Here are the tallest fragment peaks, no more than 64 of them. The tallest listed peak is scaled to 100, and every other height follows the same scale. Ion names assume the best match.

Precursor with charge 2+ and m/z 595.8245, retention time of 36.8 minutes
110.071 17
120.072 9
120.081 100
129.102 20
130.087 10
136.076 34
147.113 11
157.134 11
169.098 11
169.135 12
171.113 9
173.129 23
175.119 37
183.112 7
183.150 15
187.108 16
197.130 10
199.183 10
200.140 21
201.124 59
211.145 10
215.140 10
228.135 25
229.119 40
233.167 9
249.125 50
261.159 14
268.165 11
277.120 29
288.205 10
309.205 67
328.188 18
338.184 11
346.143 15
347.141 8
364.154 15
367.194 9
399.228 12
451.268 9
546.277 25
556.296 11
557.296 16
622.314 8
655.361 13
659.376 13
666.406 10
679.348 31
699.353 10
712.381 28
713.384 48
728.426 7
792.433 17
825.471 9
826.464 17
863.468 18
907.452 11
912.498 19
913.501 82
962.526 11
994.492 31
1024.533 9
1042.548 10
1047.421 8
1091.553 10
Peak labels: 120.08 imm(F), 129.10 y1-H2O, 130.09 y1-NH3, 147.11 y1, 201.12 a2, 229.12 b2, 261.16 y2, 328.19 b3, 399.23 b4, 622.31 y5, 679.35 y6, 792.43 y7, 863.47 y8, 912.50 b9-H2O, 962.53 y9
Peptide matches:
  DIVAIGFDVNK [99%]
Chemical formula: C54H87N13O17 | Calculated monoisotopic mass: 1189.6343 Da | Intensity explained: 30% | Bonds covered: 7 of 10 | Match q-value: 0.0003 | Residues whose order the peaks leave open: D1-I2, F7-V9

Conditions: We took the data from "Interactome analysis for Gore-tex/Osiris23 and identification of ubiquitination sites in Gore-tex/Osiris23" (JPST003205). In terms of species, the sample is from Drosophila melanogaster. Protease used: trypsin.